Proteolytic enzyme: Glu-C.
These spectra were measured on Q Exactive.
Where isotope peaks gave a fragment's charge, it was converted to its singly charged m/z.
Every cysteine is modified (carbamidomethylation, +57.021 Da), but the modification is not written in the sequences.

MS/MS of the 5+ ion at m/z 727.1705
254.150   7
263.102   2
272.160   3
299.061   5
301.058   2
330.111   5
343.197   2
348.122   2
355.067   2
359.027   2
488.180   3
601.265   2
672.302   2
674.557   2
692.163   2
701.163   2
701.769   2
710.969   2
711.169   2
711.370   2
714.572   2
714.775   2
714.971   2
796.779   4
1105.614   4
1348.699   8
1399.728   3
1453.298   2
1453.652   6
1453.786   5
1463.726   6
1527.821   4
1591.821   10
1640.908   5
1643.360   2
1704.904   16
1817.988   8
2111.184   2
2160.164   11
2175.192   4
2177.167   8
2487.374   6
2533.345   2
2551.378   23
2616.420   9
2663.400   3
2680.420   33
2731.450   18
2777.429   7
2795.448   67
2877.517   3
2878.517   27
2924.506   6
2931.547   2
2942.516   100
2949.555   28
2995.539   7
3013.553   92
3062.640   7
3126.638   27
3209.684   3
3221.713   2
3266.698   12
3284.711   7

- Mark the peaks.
  1105.614 y9
1348.699 y11
1463.726 y12
1591.821 y13
1704.904 y14
1817.988 y15
2175.192 y18
796.779 y20 3+
2551.378 y21
2680.420 y22
2795.448 y23
2942.516 y24
3013.553 y25
3126.638 y26
3284.711 y28
348.122 b3
1399.728 y12-CH4SO
1527.821 y13-CH4SO
1640.908 y14-CH4SO
2111.184 y18-CH4SO
2487.374 y21-CH4SO
2616.420 y22-CH4SO
2663.400 y22-NH3
2731.450 y23-CH4SO
2777.429 y23-H2O
2878.517 y24-CH4SO
2924.506 y24-H2O
2949.555 y25-CH4SO
2995.539 y25-H2O
3062.640 y26-CH4SO
3209.684 y27-H2O
3266.698 y28-H2O
330.111 b3-H2O
488.180 b5-H2O
601.265 b6-H2O
672.302 b7-H2O
254.150 internal GTL-H2O
263.102 internal FD
272.160 internal GTL
343.197 internal GTLA

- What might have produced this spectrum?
  * [+42.0106]-ASM[+15.9949]GTLAFDEYGRPFLIIKDQDRKSRLM[+15.9949]GLE (0.99)